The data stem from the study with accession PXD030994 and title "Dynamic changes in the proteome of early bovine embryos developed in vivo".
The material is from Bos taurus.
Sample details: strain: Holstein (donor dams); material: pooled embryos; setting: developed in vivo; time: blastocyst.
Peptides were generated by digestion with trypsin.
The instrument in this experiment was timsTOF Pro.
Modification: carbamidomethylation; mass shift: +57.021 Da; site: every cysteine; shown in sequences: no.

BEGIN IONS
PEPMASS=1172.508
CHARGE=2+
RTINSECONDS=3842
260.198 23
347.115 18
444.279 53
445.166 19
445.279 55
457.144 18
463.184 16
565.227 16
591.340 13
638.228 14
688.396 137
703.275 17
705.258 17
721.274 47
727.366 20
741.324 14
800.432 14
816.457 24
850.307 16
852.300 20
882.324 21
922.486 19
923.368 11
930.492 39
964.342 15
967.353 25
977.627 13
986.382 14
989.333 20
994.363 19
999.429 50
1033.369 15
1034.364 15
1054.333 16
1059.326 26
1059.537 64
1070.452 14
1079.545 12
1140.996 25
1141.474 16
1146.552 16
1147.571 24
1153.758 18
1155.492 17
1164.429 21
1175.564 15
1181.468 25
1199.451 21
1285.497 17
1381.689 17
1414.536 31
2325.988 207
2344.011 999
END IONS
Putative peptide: ESM[+15.9949]VEEENSFSENQPFPSLK
Estimated probability: 99%
Modified residues: oxidation on M3; Elemental formula: C100H150N24O39S; Monoisotopic mass: 2343.0213 Da; Backbone bonds with an ion: 12 of 19; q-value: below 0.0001; Source protein: Glycerophosphocholine phosphodiesterase GPCPD1 (GPCPD1, E1BGB9); Position in protein: 423-442; Measured neutral mass: 2343.001 Da
Explained peaks:
260.198	y2
444.279	y4
591.340	y5
688.396	y6
816.457	y7
930.492	y8
1059.537	y9
1146.552	y10
463.184	b4
721.274	b6
850.307	b7
964.342	b8
1285.497	b11
1414.536	b12
445.166	b4-18
1033.369	b9-18
1034.364	b9-17
2344.011	precursor